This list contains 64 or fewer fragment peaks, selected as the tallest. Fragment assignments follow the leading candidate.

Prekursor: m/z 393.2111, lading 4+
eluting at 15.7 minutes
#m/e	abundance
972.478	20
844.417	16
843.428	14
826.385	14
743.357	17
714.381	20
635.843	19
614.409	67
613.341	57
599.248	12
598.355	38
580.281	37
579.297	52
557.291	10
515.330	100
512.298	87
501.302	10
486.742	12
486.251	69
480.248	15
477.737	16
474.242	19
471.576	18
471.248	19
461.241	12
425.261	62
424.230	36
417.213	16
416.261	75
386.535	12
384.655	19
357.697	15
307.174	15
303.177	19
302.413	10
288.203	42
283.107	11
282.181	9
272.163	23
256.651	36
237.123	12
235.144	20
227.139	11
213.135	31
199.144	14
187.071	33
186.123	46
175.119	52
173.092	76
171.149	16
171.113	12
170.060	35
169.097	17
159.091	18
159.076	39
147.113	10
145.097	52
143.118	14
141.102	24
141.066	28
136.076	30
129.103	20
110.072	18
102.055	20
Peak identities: 175.119 -> y1+; 288.203 -> y2+; 425.261 -> y3+; 213.135 -> y3++; 512.298 -> y4+; 256.651 -> y4++; 613.341 -> y5+; 307.174 -> y5++; 714.381 -> y6+; 357.697 -> y6++; 843.428 -> y7+; 972.478 -> y8+; 486.742 -> y8++; 579.297 -> y9++; 386.535 -> y9+++; 635.843 -> y10++; 424.230 -> y10+++; 486.251 -> y12+++; 171.113 -> b2+; 598.355 -> b5+; 477.737 -> y8-H2O++; 143.118 -> a2+; 272.163 -> a3+; 159.076 -> internal GE-CO; 187.071 -> internal GE; 557.291 -> internal EIK[+57.0215]E; 102.055 -> imm. E; 110.072 -> imm. H
Best hit: IGEIK[+57.0215]EETTSHLR (85%)
Bond coverage: 12 of 12
Residues the ladder does not order: none

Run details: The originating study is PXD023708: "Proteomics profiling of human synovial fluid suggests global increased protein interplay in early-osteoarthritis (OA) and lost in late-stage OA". organism=Homo sapiens. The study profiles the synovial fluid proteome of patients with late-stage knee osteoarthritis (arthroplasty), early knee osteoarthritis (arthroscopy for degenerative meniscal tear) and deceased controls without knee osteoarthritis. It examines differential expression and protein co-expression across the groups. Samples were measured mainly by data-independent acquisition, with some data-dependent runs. Experimental condition: material: synovial fluid; clinical group: knee osteoarthritis. Protein digestion was performed with trypsin. Note that the data were acquired on Q Exactive HF-X with HCD fragmentation.